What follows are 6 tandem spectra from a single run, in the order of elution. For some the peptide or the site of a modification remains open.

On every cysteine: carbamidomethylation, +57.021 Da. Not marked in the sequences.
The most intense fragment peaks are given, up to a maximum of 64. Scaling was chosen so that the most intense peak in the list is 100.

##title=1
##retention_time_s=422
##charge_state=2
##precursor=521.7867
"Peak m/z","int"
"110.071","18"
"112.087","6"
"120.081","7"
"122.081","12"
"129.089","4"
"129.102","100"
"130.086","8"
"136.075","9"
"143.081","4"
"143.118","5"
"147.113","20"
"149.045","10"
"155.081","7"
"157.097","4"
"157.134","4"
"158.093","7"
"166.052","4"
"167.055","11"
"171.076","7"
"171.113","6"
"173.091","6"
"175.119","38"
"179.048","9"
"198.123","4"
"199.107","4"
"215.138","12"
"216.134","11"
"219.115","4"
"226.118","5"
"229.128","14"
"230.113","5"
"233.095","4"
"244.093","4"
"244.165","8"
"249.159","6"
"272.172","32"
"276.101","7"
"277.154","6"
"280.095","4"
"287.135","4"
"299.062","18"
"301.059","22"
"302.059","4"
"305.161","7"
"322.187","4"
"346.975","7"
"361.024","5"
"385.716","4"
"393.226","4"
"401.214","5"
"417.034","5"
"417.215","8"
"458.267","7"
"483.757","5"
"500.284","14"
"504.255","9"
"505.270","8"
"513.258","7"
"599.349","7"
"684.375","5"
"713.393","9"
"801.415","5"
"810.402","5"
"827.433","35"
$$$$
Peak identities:
175.119,y1 +R
272.172,y2 +P
401.214,y3 +E
500.284,y4 +V
599.349,y5 +V
713.393,y6 +N
827.433,y7 +N
216.134,b2 +SK
158.093,y1-NH3
810.402,y7-NH3
198.123,b2-H2O
199.107,b2-NH3
112.087,imm. R-NH3
Peptide: SKNNVVEPR
Confidence in the match: very high, 99%
Residues whose order the peaks leave open: S1-K2

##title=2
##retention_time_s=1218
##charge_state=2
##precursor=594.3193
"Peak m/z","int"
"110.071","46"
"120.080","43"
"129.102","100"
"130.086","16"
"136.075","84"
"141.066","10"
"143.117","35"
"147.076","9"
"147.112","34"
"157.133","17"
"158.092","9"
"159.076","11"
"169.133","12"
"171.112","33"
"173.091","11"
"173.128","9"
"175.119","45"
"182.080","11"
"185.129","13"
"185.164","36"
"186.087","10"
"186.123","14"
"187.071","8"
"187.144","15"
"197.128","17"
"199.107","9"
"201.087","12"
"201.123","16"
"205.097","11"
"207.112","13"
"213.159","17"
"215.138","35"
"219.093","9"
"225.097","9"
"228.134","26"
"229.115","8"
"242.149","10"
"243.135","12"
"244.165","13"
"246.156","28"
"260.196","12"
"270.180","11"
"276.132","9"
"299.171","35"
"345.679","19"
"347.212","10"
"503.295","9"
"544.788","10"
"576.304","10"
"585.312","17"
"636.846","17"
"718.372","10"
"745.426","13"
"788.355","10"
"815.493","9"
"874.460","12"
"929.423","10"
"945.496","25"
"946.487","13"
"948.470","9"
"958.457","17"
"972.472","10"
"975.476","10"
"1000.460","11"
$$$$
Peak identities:
175.119,y1 +R
246.156,y2 +A
503.295,y4 +KE
745.426,y6 +EI
874.460,y7 +E
945.496,y8 +A
243.135,b2 +EL
158.092,y1-NH3
215.138,a2
585.312,prec-H2O^2
Peptide: ELAEEIKEAR
Confidence in the match: high, 85%
Residues whose order the peaks leave open: E1-L2, E5-I6, K7-E8

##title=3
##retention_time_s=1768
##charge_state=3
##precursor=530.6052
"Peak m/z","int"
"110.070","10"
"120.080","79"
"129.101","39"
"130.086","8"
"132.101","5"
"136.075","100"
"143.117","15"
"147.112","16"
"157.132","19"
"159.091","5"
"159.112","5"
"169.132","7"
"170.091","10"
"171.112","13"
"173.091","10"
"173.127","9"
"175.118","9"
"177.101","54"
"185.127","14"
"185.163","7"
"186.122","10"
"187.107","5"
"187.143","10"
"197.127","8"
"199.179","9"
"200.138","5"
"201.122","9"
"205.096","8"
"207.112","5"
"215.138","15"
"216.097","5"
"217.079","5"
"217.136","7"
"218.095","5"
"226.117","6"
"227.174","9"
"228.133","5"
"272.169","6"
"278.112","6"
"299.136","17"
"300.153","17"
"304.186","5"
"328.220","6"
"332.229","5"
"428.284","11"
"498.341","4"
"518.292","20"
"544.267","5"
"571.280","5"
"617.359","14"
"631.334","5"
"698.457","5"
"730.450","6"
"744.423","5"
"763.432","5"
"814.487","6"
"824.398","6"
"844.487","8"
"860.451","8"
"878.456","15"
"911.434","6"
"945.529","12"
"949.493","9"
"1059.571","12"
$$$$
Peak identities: no ion series assigned
Peptide: unknown

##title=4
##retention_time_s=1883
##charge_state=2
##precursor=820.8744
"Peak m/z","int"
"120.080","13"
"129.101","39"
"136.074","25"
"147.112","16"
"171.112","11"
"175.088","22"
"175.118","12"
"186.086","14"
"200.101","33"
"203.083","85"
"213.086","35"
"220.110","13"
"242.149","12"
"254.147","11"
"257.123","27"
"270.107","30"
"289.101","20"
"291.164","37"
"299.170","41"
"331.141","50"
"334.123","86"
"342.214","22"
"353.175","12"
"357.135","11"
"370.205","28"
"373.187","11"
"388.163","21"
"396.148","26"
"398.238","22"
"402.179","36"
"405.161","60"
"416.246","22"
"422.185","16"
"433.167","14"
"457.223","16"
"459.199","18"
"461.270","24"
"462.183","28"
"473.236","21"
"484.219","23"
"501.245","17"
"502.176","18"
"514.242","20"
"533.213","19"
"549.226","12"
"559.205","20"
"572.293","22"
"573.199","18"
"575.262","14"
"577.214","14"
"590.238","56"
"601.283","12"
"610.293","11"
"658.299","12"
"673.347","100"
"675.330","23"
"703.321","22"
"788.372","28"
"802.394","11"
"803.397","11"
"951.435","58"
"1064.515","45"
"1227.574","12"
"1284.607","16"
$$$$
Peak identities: no ion series assigned
Peptide: unidentified

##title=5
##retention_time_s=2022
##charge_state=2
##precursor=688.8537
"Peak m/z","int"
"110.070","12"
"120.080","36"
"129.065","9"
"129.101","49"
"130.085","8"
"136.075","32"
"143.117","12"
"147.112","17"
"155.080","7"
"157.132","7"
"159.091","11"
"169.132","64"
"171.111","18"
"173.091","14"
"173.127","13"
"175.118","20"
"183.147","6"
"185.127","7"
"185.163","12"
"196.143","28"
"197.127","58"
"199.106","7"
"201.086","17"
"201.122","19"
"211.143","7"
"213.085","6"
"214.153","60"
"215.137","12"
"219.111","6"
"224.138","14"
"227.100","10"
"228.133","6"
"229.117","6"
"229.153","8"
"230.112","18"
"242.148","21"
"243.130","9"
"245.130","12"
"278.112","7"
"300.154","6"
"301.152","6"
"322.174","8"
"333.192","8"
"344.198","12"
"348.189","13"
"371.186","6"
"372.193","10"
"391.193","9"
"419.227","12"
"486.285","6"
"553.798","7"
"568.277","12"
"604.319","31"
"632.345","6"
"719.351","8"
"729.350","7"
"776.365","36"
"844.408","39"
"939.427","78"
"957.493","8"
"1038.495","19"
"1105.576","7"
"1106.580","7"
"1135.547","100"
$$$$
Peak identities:
175.118,y1 +R
604.319,y5
719.351,y6 +D
776.365,y7 +G
939.427,y8 +Y
1038.495,y9 +V
1135.547,y10 +P
568.277,y10^2
242.148,b2 +QL
224.138,b2-H2O
322.174,b3-NH3
214.153,a2
136.075,imm. Y
Peptide: QLPVYGDGMQIR
Confidence in the match: very high, 99%
Residues whose order the peaks leave open: Q1-L2, G8-I11

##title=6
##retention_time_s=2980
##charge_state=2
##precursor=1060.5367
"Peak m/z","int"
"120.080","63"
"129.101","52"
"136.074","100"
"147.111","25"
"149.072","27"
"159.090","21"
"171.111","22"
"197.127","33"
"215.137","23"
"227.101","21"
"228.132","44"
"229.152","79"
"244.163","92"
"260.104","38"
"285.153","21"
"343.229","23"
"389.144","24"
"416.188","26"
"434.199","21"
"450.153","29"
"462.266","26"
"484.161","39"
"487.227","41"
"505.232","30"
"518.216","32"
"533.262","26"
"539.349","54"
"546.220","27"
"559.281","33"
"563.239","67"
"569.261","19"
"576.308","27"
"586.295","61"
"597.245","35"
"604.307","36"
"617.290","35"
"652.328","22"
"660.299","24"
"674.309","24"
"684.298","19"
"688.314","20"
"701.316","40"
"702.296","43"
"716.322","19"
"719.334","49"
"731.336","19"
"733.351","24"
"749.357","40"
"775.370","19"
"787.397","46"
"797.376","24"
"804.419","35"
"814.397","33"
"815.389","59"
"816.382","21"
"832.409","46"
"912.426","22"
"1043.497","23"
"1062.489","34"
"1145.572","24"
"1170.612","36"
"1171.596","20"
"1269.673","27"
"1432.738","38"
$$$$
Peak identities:
147.111,y1 +K
244.163,y2 +P
343.229,y3 +V
539.349,y5 +PV
1170.612,y10
1269.673,y11 +V
1432.738,y12 +Y
260.104,b2 +MQ
389.144,b3 +E
129.101,y1-H2O
120.080,imm. F
136.074,imm. Y
Peptide: MQEEGIYVTGFYYPVVPK
Confidence in the match: high, 90%
Residues whose order the peaks leave open: M1-Q2, E4-I6, T9-Y13, P14-V15

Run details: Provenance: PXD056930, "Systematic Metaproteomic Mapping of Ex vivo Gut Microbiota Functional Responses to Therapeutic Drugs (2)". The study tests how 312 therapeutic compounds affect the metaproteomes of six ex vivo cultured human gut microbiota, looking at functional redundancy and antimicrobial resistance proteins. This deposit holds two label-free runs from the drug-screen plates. Conditions of this sample: organism: human gut metagenome; material: feces (ex vivo cultured gut microbiota). The digesting enzyme was trypsin. Fragment spectra were generated by HCD and measured on Orbitrap Exploris 480.